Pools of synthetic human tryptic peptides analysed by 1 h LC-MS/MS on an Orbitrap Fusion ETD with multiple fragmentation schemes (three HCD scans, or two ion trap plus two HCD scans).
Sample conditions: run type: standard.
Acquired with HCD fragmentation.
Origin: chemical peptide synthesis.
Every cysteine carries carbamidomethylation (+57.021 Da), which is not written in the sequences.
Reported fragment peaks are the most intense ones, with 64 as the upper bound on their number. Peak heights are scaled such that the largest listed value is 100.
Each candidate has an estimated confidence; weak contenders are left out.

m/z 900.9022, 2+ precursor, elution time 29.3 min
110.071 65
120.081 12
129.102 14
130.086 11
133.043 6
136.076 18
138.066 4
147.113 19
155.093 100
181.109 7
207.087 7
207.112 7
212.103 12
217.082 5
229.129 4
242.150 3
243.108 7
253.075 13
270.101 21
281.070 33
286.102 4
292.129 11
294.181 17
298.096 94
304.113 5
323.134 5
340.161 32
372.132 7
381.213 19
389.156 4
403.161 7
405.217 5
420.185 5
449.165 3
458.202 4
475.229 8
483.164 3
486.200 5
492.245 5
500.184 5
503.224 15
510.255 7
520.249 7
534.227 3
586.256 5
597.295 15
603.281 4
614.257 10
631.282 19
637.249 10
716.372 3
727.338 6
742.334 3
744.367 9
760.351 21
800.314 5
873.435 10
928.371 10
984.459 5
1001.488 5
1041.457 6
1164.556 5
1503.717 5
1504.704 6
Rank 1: HCPNQYQIYSESFK
Reliability: 99%
Calculated monoisotopic mass: 1799.7937 Da
Measured neutral mass: 1799.790 Da
Residues the ladder does not order: H1-C2, P3-Q5, Y9-S10
Ions assigned: imm H (110.071), imm F (120.081), y1-18 (129.102), y1-17 (130.086), imm C(cam) (133.043), imm Y (136.076), y1 (147.113), internal PN (212.103), internal SE (217.082), internal QI (242.150), internal NQ (243.108), a2 (270.101), internal SES-18 (286.102), internal QY (292.129), y2 (294.181), b2 (298.096), internal SES (304.113), internal PNQ (340.161), internal CPN (372.132), y3 (381.213), internal QYQ (420.185), y4-18 (492.245), internal PNQY (503.224), y4 (510.255), internal NQYQ (534.227), internal PNQYQ (631.282), b5 (637.249), y6-18 (742.334), internal PNQYQI (744.367), y6 (760.351), b6 (800.314), y7 (873.435), b7 (928.371), y8-17 (984.459), y8 (1001.488), b8 (1041.457), y9 (1164.556), y12 (1503.717)